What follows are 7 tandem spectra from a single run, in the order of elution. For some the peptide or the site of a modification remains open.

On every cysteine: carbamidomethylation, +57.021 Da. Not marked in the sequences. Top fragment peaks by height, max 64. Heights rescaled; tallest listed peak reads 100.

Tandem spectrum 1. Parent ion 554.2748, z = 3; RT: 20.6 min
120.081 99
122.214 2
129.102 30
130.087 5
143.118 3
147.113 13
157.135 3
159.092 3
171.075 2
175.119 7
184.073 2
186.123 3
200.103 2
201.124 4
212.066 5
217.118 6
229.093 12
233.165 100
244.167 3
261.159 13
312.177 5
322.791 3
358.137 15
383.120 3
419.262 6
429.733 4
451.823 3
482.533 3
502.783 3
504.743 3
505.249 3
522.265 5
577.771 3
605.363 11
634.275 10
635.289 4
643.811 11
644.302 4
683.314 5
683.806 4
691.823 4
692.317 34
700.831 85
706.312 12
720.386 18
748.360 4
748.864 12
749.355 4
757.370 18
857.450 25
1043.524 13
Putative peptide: FINNEWHDSVSGKK
Certainty: 0.99
Modified residues: none
Intensity explained: 82%
Annotated peaks:
120.081 99 F immonium
122.214 2 ?
129.102 30 y1-H2O+
130.087 5 y1-NH3+
143.118 3 ?
147.113 13 y1+
157.135 3 ?
159.092 3 W immonium
171.075 2 ?
175.119 7 ?
184.073 2 ?
186.123 3 int GK
200.103 2 ?
201.124 4 ?
212.066 5 ?
217.118 6 ?
229.093 12 int NN
233.165 100 a2+
244.167 3 ?
261.159 13 b2+
312.177 5 ?
322.791 3 ?
358.137 15 int NNE
383.120 3 ?
419.262 6 y4+
429.733 4 ?
451.823 3 ?
482.533 3 ?
502.783 3 ?
504.743 3 ?
505.249 3 y13+++
522.265 5 y9++
577.771 3 ?
605.363 11 y6+
634.275 10 ?
635.289 4 y11-NH3++
643.811 11 y11++
644.302 4 ?
683.314 5 ?
683.806 4 ?
691.823 4 y12-H2O++
692.317 34 y12-NH3++
700.831 85 y12++
706.312 12 ?
720.386 18 y7+
748.360 4 y13-H2O++
748.864 12 ?
749.355 4 ?
757.370 18 y13++
857.450 25 y8+
1043.524 13 y9+

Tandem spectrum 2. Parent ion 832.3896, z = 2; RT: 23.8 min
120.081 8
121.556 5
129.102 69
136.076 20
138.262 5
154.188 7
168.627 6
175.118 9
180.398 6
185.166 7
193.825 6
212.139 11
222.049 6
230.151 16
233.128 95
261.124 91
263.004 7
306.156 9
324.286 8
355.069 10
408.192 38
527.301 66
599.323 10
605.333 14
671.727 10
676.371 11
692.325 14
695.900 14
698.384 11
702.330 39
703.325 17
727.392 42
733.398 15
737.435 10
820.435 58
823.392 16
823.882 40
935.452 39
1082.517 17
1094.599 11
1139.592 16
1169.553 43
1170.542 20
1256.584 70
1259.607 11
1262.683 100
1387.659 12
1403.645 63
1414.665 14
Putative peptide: PYFSSFDSGASTNRK
Certainty: 0.99
Modified residues: none
Intensity explained: 60%
Annotated peaks:
120.081 8 F immonium
121.556 5 ?
129.102 69 y1-H2O+
136.076 20 Y immonium
138.262 5 ?
154.188 7 ?
168.627 6 ?
175.118 9 ?
180.398 6 ?
185.166 7 ?
193.825 6 ?
212.139 11 ?
222.049 6 ?
230.151 16 ?
233.128 95 a2+
261.124 91 b2+
263.004 7 ?
306.156 9 ?
324.286 8 ?
355.069 10 ?
408.192 38 b3+
527.301 66 ?
599.323 10 ?
605.333 14 y5+
671.727 10 ?
676.371 11 y6+
692.325 14 ?
695.900 14 ?
698.384 11 ?
702.330 39 y13++
703.325 17 ?
727.392 42 ?
733.398 15 y7+
737.435 10 ?
820.435 58 y8+
823.392 16 parent-H2O++
823.882 40 parent-NH3++
935.452 39 y9+
1082.517 17 y10+
1094.599 11 ?
1139.592 16 ?
1169.553 43 y11+
1170.542 20 ?
1256.584 70 y12+
1259.607 11 ?
1262.683 100 ?
1387.659 12 ?
1403.645 63 y13+
1414.665 14 ?

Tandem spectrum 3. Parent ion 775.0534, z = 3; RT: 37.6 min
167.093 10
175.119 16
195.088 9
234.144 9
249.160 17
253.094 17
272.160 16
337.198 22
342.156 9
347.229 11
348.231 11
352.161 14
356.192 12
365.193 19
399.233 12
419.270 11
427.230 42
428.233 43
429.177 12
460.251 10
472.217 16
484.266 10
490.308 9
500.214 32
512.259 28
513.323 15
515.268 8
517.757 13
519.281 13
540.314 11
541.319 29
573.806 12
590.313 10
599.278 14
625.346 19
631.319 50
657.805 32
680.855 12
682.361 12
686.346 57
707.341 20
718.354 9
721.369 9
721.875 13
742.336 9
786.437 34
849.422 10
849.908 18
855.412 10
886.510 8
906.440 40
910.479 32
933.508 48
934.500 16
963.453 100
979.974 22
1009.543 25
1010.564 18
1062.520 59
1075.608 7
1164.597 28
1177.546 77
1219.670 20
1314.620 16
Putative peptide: GLGHFLGIDVHDVGGYPEGVER
Certainty: 0.99
Modified residues: none
Intensity explained: 55%
Annotated peaks:
167.093 10 int GH-CO
175.119 16 y1+
195.088 9 int GH
234.144 9 ?
249.160 17 ?
253.094 17 int HD
272.160 16 ?
337.198 22 a4+
342.156 9 int GHF
347.229 11 ?
348.231 11 ?
352.161 14 int DVH
356.192 12 ?
365.193 19 b4+
399.233 12 ?
419.270 11 ?
427.230 42 ?
428.233 43 ?
429.177 12 ?
460.251 10 y4+
472.217 16 ?
484.266 10 a5+
490.308 9 ?
500.214 32 ?
512.259 28 b5+
513.323 15 ?
515.268 8 ?
517.757 13 ?
519.281 13 ?
540.314 11 ?
541.319 29 ?
573.806 12 b11++
590.313 10 ?
599.278 14 ?
625.346 19 b6+
631.319 50 b12++
657.805 32 y12++
680.855 12 b13++
682.361 12 b7+
686.346 57 y6+
707.341 20 y13++
718.354 9 y20+++
721.369 9 ?
721.875 13 ?
742.336 9 ?
786.437 34 ?
849.422 10 ?
849.908 18 y16++
855.412 10 ?
886.510 8 ?
906.440 40 y8+
910.479 32 b9+
933.508 48 ?
934.500 16 ?
963.453 100 y9+
979.974 22 y18++
1009.543 25 b10+
1010.564 18 ?
1062.520 59 y10+
1075.608 7 ?
1164.597 28 ?
1177.546 77 y11+
1219.670 20 ?
1314.620 16 ?

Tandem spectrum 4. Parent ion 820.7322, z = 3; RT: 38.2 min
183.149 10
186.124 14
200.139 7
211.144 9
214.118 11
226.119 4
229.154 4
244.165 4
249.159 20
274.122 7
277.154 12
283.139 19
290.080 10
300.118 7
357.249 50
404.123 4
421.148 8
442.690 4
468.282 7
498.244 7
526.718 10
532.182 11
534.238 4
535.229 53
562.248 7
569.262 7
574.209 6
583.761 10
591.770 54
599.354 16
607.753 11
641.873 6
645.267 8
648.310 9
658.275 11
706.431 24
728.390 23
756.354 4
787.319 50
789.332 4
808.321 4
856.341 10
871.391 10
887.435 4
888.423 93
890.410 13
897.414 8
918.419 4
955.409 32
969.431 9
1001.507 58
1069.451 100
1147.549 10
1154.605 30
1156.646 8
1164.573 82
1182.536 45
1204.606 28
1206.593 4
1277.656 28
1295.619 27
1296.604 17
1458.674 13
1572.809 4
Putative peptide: NVFHCEPANILYICENQPLK as its M+1 isotope
Certainty: 0.90
Modified residues: only the fixed ones
Intensity explained: 78%
Annotated peaks:
183.149 10 int PL-CO
186.124 14 a2+
200.139 7 ?
211.144 9 int PL
214.118 11 b2+
226.119 4 int QP
229.154 4 ?
244.165 4 ?
249.159 20 int LY-CO
274.122 7 int IC
277.154 12 int LY
283.139 19 int PAN
290.080 10 int CE
300.118 7 ?
357.249 50 y3+
404.123 4 int CEN
421.148 8 ?
442.690 4 b7++
468.282 7 y4-NH3+
498.244 7 b4+
526.718 10 b9-NH3++
532.182 11 int CENQ
534.238 4 ?
535.229 53 b9++
562.248 7 ?
569.262 7 ?
574.209 6 int FHCE
583.761 10 ?
591.770 54 b10++
599.354 16 y5+
607.753 11 ?
641.873 6 ?
645.267 8 ?
648.310 9 b11++
658.275 11 b5+
706.431 24 ?
728.390 23 y6+
756.354 4 ?
787.319 50 b6+
789.332 4 ?
808.321 4 ?
856.341 10 ?
871.391 10 y7-NH3+
887.435 4 ?
888.423 93 y7+
890.410 13 ?
897.414 8 ?
918.419 4 ?
955.409 32 b8+
969.431 9 ?
1001.507 58 y8+
1069.451 100 b9+
1147.549 10 y9-NH3+
1154.605 30 ?
1156.646 8 ?
1164.573 82 y9+
1182.536 45 b10+
1204.606 28 ?
1206.593 4 ?
1277.656 28 y10+
1295.619 27 b11+
1296.604 17 ?
1458.674 13 b12+
1572.809 4 ?

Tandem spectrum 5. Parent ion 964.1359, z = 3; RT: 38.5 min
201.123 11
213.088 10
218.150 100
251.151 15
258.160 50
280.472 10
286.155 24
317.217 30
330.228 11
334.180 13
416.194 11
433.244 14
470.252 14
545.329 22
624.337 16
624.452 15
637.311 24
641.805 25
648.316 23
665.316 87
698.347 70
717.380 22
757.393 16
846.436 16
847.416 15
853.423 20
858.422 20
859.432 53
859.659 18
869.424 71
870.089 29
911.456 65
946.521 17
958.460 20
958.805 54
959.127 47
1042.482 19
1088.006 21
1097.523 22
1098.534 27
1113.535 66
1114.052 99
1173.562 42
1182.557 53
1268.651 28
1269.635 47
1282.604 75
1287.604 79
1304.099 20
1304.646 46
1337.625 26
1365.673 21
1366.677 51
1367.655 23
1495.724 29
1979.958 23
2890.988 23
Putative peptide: WVGGQHPCFIIAEIGQNHQ(+0.98)GDLDVAK
Certainty: 0.75
Other possibilities: WVGGQHPCFIIAEIGQN(+0.98)HQGDLDVAK (0.25)
Same sequence; the site is what is uncertain.
Annotated peaks for the first candidate:
201.123 11 y2-NH3+
213.088 10 ?
218.150 100 y2+
251.151 15 ?
258.160 50 a2+
280.472 10 ?
286.155 24 b2+
317.217 30 y3+
330.228 11 ?
334.180 13 ?
416.194 11 ?
433.244 14 ?
470.252 14 ?
545.329 22 y5+
624.337 16 ?
624.452 15 ?
637.311 24 ?
641.805 25 y12++
648.316 23 b11++
665.316 87 b6+
698.347 70 y13++
717.380 22 y7+
757.393 16 ?
846.436 16 ?
847.416 15 ?
853.423 20 ?
858.422 20 ?
859.432 53 ?
859.659 18 ?
869.424 71 ?
870.089 29 ?
911.456 65 ?
946.521 17 ?
958.460 20 parent-NH3+++
958.805 54 ?
959.127 47 ?
1042.482 19 ?
1088.006 21 ?
1097.523 22 y10+
1098.534 27 y10+ isotope
1113.535 66 y20++
1114.052 99 ?
1173.562 42 ?
1182.557 53 b10+
1268.651 28 ?
1269.635 47 ?
1282.604 75 y12+
1287.604 79 b23++
1304.099 20 ?
1304.646 46 ?
1337.625 26 ?
1365.673 21 ?
1366.677 51 b12+
1367.655 23 ?
1495.724 29 b13+
1979.958 23 ?
2890.988 23 ?

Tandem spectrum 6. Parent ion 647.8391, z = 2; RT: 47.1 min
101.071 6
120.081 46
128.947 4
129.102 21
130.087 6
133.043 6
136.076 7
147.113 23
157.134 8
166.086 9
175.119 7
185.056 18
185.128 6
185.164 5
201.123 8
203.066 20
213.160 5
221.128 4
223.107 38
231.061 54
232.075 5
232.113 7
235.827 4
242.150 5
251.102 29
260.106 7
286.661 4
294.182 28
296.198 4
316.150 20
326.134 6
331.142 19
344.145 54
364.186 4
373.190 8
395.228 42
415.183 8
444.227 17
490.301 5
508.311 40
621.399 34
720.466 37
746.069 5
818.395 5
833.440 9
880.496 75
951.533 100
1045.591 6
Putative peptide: DN(+0.98)IACVILTFK
Certainty: 0.99
Modified residues: deamidation on N2
Intensity explained: 80%
Annotated peaks:
101.071 6 ?
120.081 46 F immonium
128.947 4 ?
129.102 21 y1-H2O+
130.087 6 y1-NH3+
133.043 6 C(cam) immonium
136.076 7 ?
147.113 23 y1+
157.134 8 int IA-CO
166.086 9 ?
175.119 7 ?
185.056 18 ?
185.128 6 int IA
185.164 5 int VI-CO
201.123 8 ?
203.066 20 a2+
213.160 5 int VI
221.128 4 ?
223.107 38 ?
231.061 54 b2+
232.075 5 int AC
232.113 7 int CV-CO
235.827 4 ?
242.150 5 ?
251.102 29 ?
260.106 7 int CV
286.661 4 ?
294.182 28 y2+
296.198 4 ?
316.150 20 a3+
326.134 6 b3-H2O+
331.142 19 int ACV
344.145 54 b3+
364.186 4 ?
373.190 8 int CVI
395.228 42 y3+
415.183 8 b4+
444.227 17 int IACV
490.301 5 y4-H2O+
508.311 40 y4+
621.399 34 y5+
720.466 37 y6+
746.069 5 ?
818.395 5 ?
833.440 9 ?
880.496 75 y7+
951.533 100 y8+
1045.591 6 ?

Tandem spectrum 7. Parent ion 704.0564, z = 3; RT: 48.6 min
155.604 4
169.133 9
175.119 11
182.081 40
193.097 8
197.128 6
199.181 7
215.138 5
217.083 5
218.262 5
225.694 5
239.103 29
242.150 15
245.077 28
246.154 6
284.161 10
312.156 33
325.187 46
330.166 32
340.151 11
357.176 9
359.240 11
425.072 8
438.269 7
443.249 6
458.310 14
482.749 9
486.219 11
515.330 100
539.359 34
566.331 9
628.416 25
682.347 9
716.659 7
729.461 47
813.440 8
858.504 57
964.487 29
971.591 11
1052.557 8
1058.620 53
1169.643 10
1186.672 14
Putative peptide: EDLQPVQIQSLETLGVLAR as its M+1 isotope
Certainty: 0.90
Modified residues: none
Intensity explained: 69%
Annotated peaks:
155.604 4 ?
169.133 9 int PV-CO
175.119 11 y1+
182.081 40 ?
193.097 8 ?
197.128 6 int PV
199.181 7 ?
215.138 5 int TL
217.083 5 a2+
218.262 5 ?
225.694 5 ?
239.103 29 ?
242.150 15 int LQ
245.077 28 b2+
246.154 6 y2+
284.161 10 ?
312.156 33 ?
325.187 46 int QPV
330.166 32 a3+
340.151 11 b3-H2O+
357.176 9 int DLQ
359.240 11 y3+
425.072 8 ?
438.269 7 int LQPV
443.249 6 ?
458.310 14 y4+
482.749 9 ?
486.219 11 b4+
515.330 100 y5+
539.359 34 ?
566.331 9 int PVQIQ
628.416 25 y6+
682.347 9 b6+
716.659 7 ?
729.461 47 y7+
813.440 8 ?
858.504 57 y8+
964.487 29 ?
971.591 11 y9+
1052.557 8 ?
1058.620 53 y10+
1169.643 10 y11-NH3+
1186.672 14 y11+

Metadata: Sample species: Homo sapiens. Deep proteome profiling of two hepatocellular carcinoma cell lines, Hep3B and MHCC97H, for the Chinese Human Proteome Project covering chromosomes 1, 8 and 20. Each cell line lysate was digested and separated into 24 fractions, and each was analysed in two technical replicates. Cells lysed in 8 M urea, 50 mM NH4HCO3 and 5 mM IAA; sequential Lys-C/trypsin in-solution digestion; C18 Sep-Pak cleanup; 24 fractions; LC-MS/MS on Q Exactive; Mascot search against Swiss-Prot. Sample details: run type: fraction series; strain: MHCC97H; material: cells; health: hepatocellular carcinoma; method: Q Exactive, data-dependent LC-MS/MS; fraction: fraction 10. Spectra were acquired by HCD fragmentation.